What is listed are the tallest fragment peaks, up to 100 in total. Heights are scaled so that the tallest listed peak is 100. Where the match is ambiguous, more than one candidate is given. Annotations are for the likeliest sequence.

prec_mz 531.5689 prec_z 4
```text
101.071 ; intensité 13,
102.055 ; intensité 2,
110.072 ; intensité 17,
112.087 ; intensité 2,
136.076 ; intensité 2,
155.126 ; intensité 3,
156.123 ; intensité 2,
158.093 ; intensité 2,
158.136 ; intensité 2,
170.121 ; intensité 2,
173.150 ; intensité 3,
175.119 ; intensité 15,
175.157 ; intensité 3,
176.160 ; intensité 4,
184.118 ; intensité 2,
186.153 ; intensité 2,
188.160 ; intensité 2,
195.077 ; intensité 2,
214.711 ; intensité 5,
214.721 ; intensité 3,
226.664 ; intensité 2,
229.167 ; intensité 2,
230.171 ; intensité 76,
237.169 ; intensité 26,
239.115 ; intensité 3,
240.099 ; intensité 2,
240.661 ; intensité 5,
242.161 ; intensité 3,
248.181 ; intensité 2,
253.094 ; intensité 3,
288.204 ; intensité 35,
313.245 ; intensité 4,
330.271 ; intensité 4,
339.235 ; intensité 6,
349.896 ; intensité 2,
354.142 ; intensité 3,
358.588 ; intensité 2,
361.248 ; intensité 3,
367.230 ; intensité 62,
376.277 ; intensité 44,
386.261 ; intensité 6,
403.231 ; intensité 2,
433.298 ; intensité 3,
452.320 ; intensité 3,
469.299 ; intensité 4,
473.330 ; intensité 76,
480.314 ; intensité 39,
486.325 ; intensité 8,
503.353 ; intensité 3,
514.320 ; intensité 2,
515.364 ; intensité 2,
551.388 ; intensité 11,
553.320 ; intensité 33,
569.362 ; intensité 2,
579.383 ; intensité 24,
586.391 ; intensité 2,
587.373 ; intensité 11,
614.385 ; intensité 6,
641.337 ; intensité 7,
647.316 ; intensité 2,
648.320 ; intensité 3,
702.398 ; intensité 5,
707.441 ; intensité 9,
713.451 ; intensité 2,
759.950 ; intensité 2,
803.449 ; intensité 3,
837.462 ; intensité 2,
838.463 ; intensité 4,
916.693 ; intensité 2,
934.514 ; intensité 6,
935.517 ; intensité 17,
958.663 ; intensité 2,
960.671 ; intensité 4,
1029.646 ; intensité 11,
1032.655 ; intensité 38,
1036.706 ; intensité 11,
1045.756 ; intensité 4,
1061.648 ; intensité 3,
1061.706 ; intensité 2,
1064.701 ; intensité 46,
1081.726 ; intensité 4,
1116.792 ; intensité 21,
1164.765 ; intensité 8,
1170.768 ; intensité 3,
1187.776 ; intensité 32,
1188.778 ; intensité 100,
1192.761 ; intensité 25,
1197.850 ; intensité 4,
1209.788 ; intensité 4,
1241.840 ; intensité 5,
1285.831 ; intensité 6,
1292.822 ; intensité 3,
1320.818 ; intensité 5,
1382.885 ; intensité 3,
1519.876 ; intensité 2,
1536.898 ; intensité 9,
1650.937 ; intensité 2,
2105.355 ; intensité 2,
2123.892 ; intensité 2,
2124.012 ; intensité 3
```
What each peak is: y1 +K[TMT6plex] (376.28), y2 +P (473.33), y2++ (237.17), y3 +N (587.37), y4 +D (702.40), y5 +T (803.45), b1 +[TMT6plex]-H (367.23), b1++ (184.12), b2 +I (480.31), b2++ (240.66), b3 +V (579.38), b4 +Q (707.44), b5 +K[TMT6plex] (1064.70), b6 +Q (1192.76), b7 +Q (1320.82), b9 +TD (1536.90), b10 +N (1650.94), y3-H2O (569.36), b9-NH3 (1519.88), b9-H2O++ (759.95), a1 (339.24), a2 (452.32), a3 (551.39), a5 (1036.71), a6 (1164.77), a7 (1292.82), QK[TMT6plex] internal (486.33), QK[TMT6plex]Q internal (614.39), VQK[TMT6plex]Q internal (713.45), imm. Q (101.07), imm. H (110.07), cleaved tag (230.17)
Candidates, best first:
- [TMT6plex]-HIVQK[TMT6plex]QQTDNPK[TMT6plex] | 99%
Modifications: a TMT 6/10/11-plex tag on the N-terminus, a TMT 6/10/11-plex tag on K5 and a TMT 6/10/11-plex tag on K12
Mass error: -0.1 ppm
Backbone bonds with an ion: 11 of 11
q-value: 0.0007
Protein: Utrophin (UTRN, P46939)
Residues: 1501-1512
Taxon: Homo sapiens
Precursor neutral mass: 2122.246 Da

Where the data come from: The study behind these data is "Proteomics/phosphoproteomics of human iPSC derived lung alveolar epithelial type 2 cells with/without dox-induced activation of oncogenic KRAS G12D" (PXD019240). The sample was sourced from Homo sapiens. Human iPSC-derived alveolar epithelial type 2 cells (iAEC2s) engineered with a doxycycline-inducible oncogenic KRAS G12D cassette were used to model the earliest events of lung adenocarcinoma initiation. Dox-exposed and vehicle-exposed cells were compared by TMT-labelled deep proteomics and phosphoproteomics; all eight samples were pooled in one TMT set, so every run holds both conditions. Experimental condition: strain: iPSC line with NKX2-1 GFP and SFTPC tdTomato reporters; material: iPSC-derived alveolar epithelial type 2 cells; genotype: doxycycline-inducible KRAS G12D in AAVS1; extract: whole proteome; tmt mix: doxycycline vs vehicle. Digestion was done with trypsin. Data acquired on Q Exactive HF-X. Charge deconvolution was applied to those fragments whose charge was readable.